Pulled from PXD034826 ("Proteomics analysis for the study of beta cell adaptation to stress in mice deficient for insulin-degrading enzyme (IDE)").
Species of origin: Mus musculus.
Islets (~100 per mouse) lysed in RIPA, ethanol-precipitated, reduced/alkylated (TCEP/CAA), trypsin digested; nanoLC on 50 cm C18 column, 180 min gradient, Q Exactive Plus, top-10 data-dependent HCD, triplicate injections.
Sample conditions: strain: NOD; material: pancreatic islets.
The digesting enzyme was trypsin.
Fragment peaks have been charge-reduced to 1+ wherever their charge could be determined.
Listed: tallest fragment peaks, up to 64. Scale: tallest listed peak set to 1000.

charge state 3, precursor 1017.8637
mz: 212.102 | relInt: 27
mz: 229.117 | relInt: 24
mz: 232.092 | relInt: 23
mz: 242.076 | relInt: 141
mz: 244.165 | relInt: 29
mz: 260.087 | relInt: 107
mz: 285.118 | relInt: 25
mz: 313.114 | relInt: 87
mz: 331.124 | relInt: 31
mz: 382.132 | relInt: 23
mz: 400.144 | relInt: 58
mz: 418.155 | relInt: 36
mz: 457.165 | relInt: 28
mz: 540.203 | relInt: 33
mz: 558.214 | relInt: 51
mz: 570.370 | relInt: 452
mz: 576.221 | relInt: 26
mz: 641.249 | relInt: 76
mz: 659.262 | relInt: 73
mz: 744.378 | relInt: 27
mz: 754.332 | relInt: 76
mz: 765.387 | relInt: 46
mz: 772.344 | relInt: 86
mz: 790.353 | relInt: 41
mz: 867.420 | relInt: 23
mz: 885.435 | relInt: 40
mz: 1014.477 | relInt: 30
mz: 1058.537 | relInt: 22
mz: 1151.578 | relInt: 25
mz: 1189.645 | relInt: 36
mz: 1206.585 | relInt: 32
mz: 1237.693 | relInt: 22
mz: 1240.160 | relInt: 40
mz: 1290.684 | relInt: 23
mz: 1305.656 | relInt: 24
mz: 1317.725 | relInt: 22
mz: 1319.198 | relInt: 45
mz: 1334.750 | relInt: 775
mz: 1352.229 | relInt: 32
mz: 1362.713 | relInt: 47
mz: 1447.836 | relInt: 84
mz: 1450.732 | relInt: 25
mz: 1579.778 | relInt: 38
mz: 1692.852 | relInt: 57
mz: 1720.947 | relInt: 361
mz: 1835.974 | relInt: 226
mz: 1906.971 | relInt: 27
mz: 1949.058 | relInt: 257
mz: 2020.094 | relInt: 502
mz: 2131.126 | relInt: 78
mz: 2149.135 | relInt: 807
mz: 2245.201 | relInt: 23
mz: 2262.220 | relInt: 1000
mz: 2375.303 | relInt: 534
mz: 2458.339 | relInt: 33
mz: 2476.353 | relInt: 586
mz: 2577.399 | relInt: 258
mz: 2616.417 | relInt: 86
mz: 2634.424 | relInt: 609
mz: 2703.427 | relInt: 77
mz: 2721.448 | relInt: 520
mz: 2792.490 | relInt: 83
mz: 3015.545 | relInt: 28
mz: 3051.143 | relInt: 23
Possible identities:
- DGSASGTTLLEALDC(+57.02)ILPPTRPTDK(+57.02)PLR [moderate, 65%]
Fragment matches: 229.117 is internal-LD | 232.092 is a3 | 242.076 is b3-H2O | 260.087 is b3 | 313.114 is b4-H2O | 331.124 is b4 | 400.144 is b5-H2O | 418.155 is b5 | 457.165 is b6-H2O | 558.214 is b7-H2O | 570.370 is y4 | 576.221 is b7 | 659.262 is b8-H2O | 772.344 is b9-H2O | 790.353 is b9 | 885.435 is b10-H2O | 1014.477 is b11-H2O | 1237.693 is y10 | 1317.725 is y23++ | 1334.750 is y11 | 1352.229 is y24-H2O++ | 1447.836 is y12 | 1720.947 is y14 | 1835.974 is y15 | 1949.058 is y16 | 2020.094 is y17 | 2131.126 is y18-H2O | 2149.135 is y18 | 2245.201 is y19-NH3 | 2262.220 is y19 | 2375.303 is y20 | 2458.339 is y21-H2O | 2476.353 is y21 | 2577.399 is y22 | 2616.417 is y23-H2O | 2634.424 is y23 | 2703.427 is y24-H2O | 2721.448 is y24 | 2792.490 is y25